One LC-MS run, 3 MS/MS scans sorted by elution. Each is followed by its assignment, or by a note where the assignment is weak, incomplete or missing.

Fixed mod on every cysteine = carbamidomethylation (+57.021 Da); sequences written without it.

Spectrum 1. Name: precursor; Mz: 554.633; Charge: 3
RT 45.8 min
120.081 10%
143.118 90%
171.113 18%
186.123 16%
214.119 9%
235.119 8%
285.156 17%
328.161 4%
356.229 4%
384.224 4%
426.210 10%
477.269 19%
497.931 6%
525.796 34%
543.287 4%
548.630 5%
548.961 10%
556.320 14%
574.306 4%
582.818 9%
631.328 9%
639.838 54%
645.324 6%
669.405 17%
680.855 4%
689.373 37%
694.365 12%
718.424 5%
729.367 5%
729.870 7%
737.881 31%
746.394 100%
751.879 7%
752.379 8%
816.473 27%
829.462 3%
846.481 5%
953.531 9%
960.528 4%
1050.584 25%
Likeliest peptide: unassigned

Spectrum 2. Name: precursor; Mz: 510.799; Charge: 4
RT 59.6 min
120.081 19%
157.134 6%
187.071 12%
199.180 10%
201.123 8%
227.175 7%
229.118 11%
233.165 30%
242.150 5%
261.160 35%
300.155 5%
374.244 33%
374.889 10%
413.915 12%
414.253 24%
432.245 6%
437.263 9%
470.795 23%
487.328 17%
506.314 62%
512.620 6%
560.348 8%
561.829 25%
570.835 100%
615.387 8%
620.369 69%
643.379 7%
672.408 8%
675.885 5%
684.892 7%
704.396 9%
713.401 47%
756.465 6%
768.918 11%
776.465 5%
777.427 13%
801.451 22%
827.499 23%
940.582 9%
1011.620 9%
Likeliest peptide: none found

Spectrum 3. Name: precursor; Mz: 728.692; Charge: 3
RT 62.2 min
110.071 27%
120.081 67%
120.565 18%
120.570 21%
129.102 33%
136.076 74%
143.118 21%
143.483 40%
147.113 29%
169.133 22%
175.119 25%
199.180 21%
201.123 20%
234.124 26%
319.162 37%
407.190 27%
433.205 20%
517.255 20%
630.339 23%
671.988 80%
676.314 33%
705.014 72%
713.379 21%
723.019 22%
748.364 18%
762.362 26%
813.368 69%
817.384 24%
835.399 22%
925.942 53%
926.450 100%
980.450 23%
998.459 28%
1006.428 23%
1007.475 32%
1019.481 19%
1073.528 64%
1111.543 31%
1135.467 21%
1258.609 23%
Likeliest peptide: no peptide assigned

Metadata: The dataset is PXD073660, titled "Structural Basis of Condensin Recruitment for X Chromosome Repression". Sample species: Caenorhabditis elegans. Cleaved with trypsin. Spectrometer: Orbitrap Ascend.